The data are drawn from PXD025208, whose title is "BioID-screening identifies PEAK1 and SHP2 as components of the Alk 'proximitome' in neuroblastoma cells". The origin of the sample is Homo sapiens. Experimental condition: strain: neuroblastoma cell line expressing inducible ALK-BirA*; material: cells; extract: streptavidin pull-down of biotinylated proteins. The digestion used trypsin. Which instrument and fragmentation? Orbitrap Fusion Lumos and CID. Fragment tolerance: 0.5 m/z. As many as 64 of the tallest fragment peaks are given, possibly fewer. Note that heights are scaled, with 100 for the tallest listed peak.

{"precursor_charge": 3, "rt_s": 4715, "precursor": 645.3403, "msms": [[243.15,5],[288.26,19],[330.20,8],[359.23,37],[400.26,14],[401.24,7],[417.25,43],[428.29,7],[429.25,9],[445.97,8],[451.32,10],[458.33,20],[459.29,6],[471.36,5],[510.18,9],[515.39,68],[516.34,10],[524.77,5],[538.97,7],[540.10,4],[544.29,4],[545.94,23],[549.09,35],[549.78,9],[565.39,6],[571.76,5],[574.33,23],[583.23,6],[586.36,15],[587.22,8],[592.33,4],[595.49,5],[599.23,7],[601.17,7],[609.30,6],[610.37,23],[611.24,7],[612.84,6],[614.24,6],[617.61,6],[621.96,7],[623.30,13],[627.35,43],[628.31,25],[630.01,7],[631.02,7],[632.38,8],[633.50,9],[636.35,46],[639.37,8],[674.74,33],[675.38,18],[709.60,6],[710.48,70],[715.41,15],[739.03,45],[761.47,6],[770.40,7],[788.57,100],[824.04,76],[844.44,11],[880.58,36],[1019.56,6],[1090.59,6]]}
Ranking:
- [TMTpro]-DLVEEEAEEAGVALR: near certain
Chemical formula: C76[13C]7H137N19[15N]2O31; Mass error: +1.3 ppm; Intensity explained: 58%; Bonds covered: 12 of 14; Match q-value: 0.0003; Protein match: Interleukin-1 receptor-associated kinase 1 (IRAK1, P51617); Taxon: Homo sapiens; Stretches of unproven order: D1-V3
Peak labels: 288.26 -> y_2 +LR, 359.23 -> y_3 +A, 458.33 -> y_4 +V, 515.39 -> y_5 +G, 586.36 -> y_6 +A, 715.41 -> y_7 +E, 844.44 -> y_8 +E, 632.38 -> b_3 +[TMTpro]-DLV, 761.47 -> b_4 +E, 445.97 -> b_5^2+ +E, 1019.56 -> b_6 +E, 1090.59 -> b_7 +A, 545.94 -> b_7^2+, 610.37 -> b_8^2+ +E, 674.74 -> b_9^2+ +E, 710.48 -> b_10^2+ +A, 739.03 -> b_11^2+ +G, 788.57 -> b_12^2+ +V, 824.04 -> b_13^2+ +A, 880.58 -> b_14^2+ +L, 639.37 -> precursor-H2O^3+, 459.29 -> y_4 isotope, 516.34 -> y_5 isotope